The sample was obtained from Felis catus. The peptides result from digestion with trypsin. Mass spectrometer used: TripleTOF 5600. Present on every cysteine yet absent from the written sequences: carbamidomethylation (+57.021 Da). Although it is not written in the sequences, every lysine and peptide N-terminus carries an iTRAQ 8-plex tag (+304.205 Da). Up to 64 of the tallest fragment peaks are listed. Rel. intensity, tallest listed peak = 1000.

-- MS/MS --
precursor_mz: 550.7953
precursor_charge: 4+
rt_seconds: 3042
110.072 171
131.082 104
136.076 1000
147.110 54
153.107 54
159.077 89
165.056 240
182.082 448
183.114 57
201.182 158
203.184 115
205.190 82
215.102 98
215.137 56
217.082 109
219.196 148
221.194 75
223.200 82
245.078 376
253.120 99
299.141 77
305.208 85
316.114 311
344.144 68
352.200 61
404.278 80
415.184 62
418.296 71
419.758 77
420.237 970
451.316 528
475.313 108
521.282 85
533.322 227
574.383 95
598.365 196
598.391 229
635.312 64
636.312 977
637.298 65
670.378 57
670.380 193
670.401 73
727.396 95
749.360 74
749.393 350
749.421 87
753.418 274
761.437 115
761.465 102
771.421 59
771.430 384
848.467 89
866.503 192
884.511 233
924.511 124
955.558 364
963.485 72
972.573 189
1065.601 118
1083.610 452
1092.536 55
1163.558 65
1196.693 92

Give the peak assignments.
451.32: y1 +K; 598.39: y2 +F; 761.44: y3 +Y; 924.51: y4 +Y; 420.24: b1 +D; 521.28: b2 +T; 636.31: b3 +D; 749.39: b4 +I; 848.47: b5 +V; 963.49: b6 +D; 1092.54: b7 +E; 1163.56: b8 +A; 316.11: int. DEA; 344.14: int. VDE; 136.08: imm. Y; 305.21: whole tag

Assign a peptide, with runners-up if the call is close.
DTDIVDEAIYYFK (confidence 0.99)

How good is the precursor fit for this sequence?
The theoretical value, m/z 550.7963, yields a relative error of -1.8 ppm.

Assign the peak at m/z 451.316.
Assignment for m/z 451.316: y1, i.e. the last residue (K), charge 1+.